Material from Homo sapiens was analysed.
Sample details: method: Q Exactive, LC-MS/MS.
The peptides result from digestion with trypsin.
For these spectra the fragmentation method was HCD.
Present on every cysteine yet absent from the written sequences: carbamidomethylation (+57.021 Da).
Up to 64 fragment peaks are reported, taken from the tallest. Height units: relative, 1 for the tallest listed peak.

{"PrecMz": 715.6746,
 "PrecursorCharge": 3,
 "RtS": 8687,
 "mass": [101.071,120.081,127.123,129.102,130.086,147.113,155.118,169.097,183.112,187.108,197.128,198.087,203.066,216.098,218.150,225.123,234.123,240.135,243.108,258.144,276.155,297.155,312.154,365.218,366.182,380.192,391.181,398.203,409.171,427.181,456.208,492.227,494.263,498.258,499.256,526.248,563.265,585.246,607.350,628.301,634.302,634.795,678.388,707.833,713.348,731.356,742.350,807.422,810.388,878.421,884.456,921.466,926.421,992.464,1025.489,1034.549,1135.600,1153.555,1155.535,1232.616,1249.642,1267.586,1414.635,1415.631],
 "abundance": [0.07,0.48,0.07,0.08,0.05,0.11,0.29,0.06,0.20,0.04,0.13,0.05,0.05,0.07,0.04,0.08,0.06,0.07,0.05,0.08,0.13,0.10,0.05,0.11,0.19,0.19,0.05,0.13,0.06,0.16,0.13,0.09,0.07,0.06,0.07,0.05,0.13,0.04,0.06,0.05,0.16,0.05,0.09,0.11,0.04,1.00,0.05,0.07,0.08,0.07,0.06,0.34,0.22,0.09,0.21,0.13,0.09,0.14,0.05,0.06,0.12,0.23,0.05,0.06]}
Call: [Gln->pyro-Glu]-QISDVERDVQNFPAATDEK (firm, 99%)
PTMs: cyclisation to pyroglutamate on the N-terminus
Error: -0.1 ppm
Cleavages seen: 15 of 18
From protein: Protein diaphanous homolog 1 (DIAPH1, O60610)
Taxon: Homo sapiens
Neutral mass: 2144.002 Da
Fragment matches: 101.071 [imm Q] | 120.081 [imm F] | 129.102 [y1-H2O] | 130.086 [y1-NH3] | 147.113 [y1] | 169.097 [int PA] | 197.128 [a2] | 203.066 [int SD] | 225.123 [b2] | 240.135 [int PAA] | 243.108 [int QN] | 258.144 [y2-H2O] | 276.155 [y2] | 312.154 [b3] | 366.182 [y7²⁺] | 391.181 [y3] | 409.171 [b4-H2O] | 427.181 [b4] | 456.208 [int PAATD] | 492.227 [y4] | 498.258 [a5] | 526.248 [b5] | 563.265 [y5] | 585.246 [int PAATDE] | 634.302 [y6] | 707.833 [b12²⁺] | 713.348 [y7-H2O] | 731.356 [y7] | 810.388 [y14²⁺] | 878.421 [y8] | 926.421 [b8] | 992.464 [y9] | 1025.489 [b9] | 1153.555 [b10] | 1267.586 [b11]